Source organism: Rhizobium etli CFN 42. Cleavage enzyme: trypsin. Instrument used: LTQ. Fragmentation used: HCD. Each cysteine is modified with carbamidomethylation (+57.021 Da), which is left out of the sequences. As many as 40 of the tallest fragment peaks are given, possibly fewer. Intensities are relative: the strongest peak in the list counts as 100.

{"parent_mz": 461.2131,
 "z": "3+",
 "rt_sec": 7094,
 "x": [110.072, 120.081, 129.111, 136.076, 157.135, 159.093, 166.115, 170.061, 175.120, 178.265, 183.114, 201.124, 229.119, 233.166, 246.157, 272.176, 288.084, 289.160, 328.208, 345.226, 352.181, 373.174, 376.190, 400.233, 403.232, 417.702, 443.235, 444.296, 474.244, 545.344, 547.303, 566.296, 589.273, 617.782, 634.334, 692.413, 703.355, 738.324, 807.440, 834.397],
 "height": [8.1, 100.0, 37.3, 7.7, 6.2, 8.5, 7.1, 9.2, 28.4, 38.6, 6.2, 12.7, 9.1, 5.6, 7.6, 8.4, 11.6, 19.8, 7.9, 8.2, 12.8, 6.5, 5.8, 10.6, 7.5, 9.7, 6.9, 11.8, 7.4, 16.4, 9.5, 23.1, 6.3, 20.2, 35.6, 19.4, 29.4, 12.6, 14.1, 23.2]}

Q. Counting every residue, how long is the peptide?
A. 11 residues long.

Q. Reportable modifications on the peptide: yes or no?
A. None to report.

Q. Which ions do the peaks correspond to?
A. 110.072 (Imm-H); 120.081 (Imm-F); 136.076 (Imm-Y); 175.120 (y1+); 288.084 (int(GDD)); 352.181 (y5++); 403.232 (y3+); 417.702 (y6++); 474.244 (y7++); 566.296 (y4+); 589.273 (y9++); 617.782 (y10++); 703.355 (y5+); 834.397 (y6+)

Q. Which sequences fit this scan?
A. FGDDIMHYVER (almost certain, 99%)
Probable co-eluting peptide: LDFTVIGR, 2+, precursor 460.77. Ions: 229.119 (b2+); 345.226 (y3+); 376.190 (b3+); 444.296 (y4+); 545.344 (y5+); 692.413 (y6+); 807.440 (y7+)